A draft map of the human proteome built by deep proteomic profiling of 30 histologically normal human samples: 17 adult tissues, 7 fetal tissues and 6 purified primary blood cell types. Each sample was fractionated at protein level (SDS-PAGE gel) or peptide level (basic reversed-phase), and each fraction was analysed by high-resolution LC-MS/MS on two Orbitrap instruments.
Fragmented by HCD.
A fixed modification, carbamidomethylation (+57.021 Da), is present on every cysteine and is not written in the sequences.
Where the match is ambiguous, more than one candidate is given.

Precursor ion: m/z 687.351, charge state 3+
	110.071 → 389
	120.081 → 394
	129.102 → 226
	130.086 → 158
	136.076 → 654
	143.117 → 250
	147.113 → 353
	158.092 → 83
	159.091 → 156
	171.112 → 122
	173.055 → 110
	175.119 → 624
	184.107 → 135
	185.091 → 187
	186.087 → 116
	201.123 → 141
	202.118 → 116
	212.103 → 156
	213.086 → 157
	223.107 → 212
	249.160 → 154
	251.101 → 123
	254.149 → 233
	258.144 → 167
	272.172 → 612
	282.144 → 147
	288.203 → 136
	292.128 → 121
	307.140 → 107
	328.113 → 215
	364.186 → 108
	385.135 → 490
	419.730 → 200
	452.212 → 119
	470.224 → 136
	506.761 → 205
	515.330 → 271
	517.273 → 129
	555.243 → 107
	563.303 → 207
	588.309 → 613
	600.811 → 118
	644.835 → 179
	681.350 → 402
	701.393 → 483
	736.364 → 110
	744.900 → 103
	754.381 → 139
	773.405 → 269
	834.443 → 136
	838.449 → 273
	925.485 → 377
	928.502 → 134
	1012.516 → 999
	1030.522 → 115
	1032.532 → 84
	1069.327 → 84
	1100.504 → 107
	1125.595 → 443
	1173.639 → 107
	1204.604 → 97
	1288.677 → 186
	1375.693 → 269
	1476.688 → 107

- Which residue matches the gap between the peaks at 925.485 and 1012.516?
  Subtraction gives 87.031, which matches the residue mass of serine (S) (87.032).

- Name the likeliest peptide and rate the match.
  QTDGLGLSYLSSHIANVER
Confidence: 0.99

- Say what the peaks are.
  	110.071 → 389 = immonium H
	120.081 → 394 = n/a
	129.102 → 226 = n/a
	130.086 → 158 = n/a
	136.076 → 654 = immonium Y
	143.117 → 250 = int GL-CO
	147.113 → 353 = n/a
	158.092 → 83 = y1-NH3
	159.091 → 156 = n/a
	171.112 → 122 = int GL
	173.055 → 110 = int DG
	175.119 → 624 = y1
	184.107 → 135 = n/a
	185.091 → 187 = n/a
	186.087 → 116 = int AN
	201.123 → 141 = int LS
	202.118 → 116 = y3++
	212.103 → 156 = b2-H2O
	213.086 → 157 = b2-NH3
	223.107 → 212 = int SY-CO
	249.160 → 154 = n/a
	251.101 → 123 = int SY
	254.149 → 233 = n/a
	258.144 → 167 = int GLS
	272.172 → 612 = n/a
	282.144 → 147 = n/a
	288.203 → 136 = n/a
	292.128 → 121 = n/a
	307.140 → 107 = n/a
	328.113 → 215 = b3-NH3
	364.186 → 108 = int LSY
	385.135 → 490 = b4-NH3
	419.730 → 200 = y7++
	452.212 → 119 = n/a
	470.224 → 136 = n/a
	506.761 → 205 = y9++
	515.330 → 271 = n/a
	517.273 → 129 = y4
	555.243 → 107 = b6-NH3
	563.303 → 207 = y10++
	588.309 → 613 = y5
	600.811 → 118 = n/a
	644.835 → 179 = y11++
	681.350 → 402 = prec-H2O+++
	701.393 → 483 = y6
	736.364 → 110 = n/a
	744.900 → 103 = n/a
	754.381 → 139 = n/a
	773.405 → 269 = y14++
	834.443 → 136 = n/a
	838.449 → 273 = y7
	925.485 → 377 = y8
	928.502 → 134 = n/a
	1012.516 → 999 = y9
	1030.522 → 115 = b10-H2O
	1032.532 → 84 = n/a
	1069.327 → 84 = n/a
	1100.504 → 107 = n/a
	1125.595 → 443 = y10
	1173.639 → 107 = n/a
	1204.604 → 97 = n/a
	1288.677 → 186 = n/a
	1375.693 → 269 = y12
	1476.688 → 107 = n/a

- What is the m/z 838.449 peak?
  That peak, m/z 838.449, is y7: the last 7 residues (HIANVER), charge 1+.

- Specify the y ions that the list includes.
  y1, y3, y4, y5, y6, y7, y8, y9, y10, y11, y12 and y14.

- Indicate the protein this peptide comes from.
  Gelsolin (GSN, P06396), residues 401 to 419.

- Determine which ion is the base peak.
  mz=1012.516; ion=y9; description=the last 9 residues (SSHIANVER), charge 1+